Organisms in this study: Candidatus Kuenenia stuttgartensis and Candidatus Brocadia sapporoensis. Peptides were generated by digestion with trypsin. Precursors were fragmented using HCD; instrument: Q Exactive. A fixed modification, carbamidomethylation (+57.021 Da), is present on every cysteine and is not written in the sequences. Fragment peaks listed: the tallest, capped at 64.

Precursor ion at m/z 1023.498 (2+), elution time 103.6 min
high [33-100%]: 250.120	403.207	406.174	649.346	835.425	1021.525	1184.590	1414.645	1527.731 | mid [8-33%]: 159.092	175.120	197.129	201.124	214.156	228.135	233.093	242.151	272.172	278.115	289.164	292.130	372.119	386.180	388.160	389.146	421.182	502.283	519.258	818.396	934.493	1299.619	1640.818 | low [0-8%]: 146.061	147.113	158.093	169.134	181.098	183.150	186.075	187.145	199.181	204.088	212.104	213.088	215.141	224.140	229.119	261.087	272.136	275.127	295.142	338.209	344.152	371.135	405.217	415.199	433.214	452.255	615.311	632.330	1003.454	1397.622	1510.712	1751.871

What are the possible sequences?
NYQLLDDYSVWFVNNR
Match probability: 99%

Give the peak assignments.
158.093 → y1-NH3
159.092 → W immonium
175.120 → y1
201.124 → internal LD-CO
214.156 → internal QL-CO
229.119 → internal LD
242.151 → internal QL
250.120 → a2
261.087 → b2-NH3
272.136 → y2-NH3
278.115 → b2
289.164 → y2
292.130 → internal YQ
386.180 → y3-NH3
388.160 → b3-H2O
389.146 → b3-NH3
403.207 → y3
405.217 → internal YQL
406.174 → b3
519.258 → b4
615.311 → b5-NH3
649.346 → y5
818.396 → y6-NH3
835.425 → y6
934.493 → y7
1021.525 → y8
1184.590 → y9
1299.619 → y10
1414.645 → y11
1510.712 → y12-NH3
1527.731 → y12
1640.818 → y13

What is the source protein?
Calcium binding protein (KsCSTR_19040, Q1Q2E2, Kuenenia stuttgartiensis), residues 124 to 139.

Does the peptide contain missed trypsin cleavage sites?
None were missed.